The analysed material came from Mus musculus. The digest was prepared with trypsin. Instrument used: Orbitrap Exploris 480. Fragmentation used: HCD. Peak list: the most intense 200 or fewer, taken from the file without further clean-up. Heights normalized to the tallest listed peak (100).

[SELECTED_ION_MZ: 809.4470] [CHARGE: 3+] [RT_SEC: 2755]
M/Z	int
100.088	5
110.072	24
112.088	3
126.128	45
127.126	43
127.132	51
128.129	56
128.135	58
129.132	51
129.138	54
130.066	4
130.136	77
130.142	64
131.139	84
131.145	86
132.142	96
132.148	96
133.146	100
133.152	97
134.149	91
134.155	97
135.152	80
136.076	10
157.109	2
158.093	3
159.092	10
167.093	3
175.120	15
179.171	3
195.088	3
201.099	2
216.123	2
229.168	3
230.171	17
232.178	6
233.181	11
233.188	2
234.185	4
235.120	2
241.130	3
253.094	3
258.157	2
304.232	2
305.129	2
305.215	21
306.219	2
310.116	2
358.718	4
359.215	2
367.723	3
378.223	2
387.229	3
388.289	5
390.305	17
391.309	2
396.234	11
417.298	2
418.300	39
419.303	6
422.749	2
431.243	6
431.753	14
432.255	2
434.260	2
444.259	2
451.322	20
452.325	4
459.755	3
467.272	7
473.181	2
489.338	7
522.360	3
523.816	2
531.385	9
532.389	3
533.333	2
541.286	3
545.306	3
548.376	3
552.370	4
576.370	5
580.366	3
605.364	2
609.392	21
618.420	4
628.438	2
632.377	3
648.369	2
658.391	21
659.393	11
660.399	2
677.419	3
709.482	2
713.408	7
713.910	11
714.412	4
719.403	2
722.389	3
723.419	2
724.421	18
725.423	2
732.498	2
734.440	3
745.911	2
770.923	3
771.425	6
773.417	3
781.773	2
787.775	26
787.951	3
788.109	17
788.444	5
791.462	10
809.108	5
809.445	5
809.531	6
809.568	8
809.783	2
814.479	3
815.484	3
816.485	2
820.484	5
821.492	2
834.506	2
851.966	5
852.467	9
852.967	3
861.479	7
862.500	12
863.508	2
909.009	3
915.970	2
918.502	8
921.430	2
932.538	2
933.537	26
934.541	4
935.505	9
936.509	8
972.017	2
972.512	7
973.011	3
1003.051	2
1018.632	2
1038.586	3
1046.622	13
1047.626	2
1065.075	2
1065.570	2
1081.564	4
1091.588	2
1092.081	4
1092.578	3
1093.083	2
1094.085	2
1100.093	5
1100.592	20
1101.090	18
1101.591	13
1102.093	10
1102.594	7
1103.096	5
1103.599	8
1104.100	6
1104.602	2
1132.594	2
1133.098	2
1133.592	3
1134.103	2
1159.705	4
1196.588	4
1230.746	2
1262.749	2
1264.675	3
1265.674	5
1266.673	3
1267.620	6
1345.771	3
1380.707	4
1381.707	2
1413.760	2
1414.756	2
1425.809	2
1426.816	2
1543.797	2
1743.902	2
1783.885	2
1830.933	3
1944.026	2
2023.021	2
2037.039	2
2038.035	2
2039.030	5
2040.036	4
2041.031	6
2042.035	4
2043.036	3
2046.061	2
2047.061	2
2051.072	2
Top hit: [TMTpro]-IASTGGAALIADYGHDGTK[TMTpro], firm, 99%
Chemical formula: C94[13C]14H174N24[15N]4O34; Mass error: +3.8 ppm; Cleavages seen: 18 of 18; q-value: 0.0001; Protein match: Protein arginine methyltransferase NDUFAF7, mitochondrial (Ndufaf7, Q9CWG8); Neutral mass: 2425.319 Da
Peak assignments:
m/z 110.07: imm(H)
m/z 126.13: tag reporter
m/z 127.13: tag reporter
m/z 127.13: tag reporter
m/z 128.13: tag reporter
m/z 128.14: tag reporter
m/z 129.13: tag reporter
m/z 129.14: tag reporter
m/z 130.14: tag reporter
m/z 130.14: tag reporter
m/z 131.14: tag reporter
m/z 131.15: tag reporter
m/z 132.14: tag reporter
m/z 132.15: tag reporter
m/z 133.15: tag reporter
m/z 133.15: tag reporter
m/z 134.15: tag reporter
m/z 134.16: tag reporter
m/z 135.15: tag reporter
m/z 136.08: imm(Y)
m/z 167.09: int. GH-CO
m/z 195.09: int. GH
m/z 253.09: int. HD
m/z 305.22: intact tag
m/z 306.22: intact tag isotope
m/z 310.12: int. GHD
m/z 390.31: a(1)
m/z 391.31: a(1) isotope
m/z 418.30: b(1)
m/z 419.30: b(1) isotope
m/z 431.24: y(5)++
m/z 451.32: y(1)
m/z 452.33: y(1) isotope
m/z 459.76: y(6)++
m/z 473.18: int. DYGH
m/z 489.34: b(2)
m/z 541.29: y(7)++
m/z 548.38: a(3)
m/z 552.37: y(2)
m/z 576.37: b(3)
m/z 609.39: y(3)
m/z 677.42: b(4)
m/z 724.42: y(4)
m/z 725.42: y(4) isotope
m/z 734.44: b(5)
m/z 791.46: b(6)
m/z 809.45: precursor+++
m/z 809.78: precursor+++ isotope
m/z 834.51: a(7)
m/z 851.97: b(15)++
m/z 852.47: b(15)++ isotope
m/z 852.97: b(15)++ 2nd isotope
m/z 861.48: y(5)
m/z 862.50: b(7)
m/z 863.51: b(7) isotope
m/z 918.50: y(6)
m/z 933.54: b(8)
m/z 934.54: b(8) isotope
m/z 1018.63: a(9)
m/z 1046.62: b(9)
m/z 1047.63: b(9) isotope
m/z 1081.56: y(7)
m/z 1159.71: b(10)
m/z 1196.59: y(8)
m/z 1230.75: b(11)
m/z 1267.62: y(9)
m/z 1345.77: b(12)
m/z 1380.71: y(10)
m/z 1381.71: y(10) isotope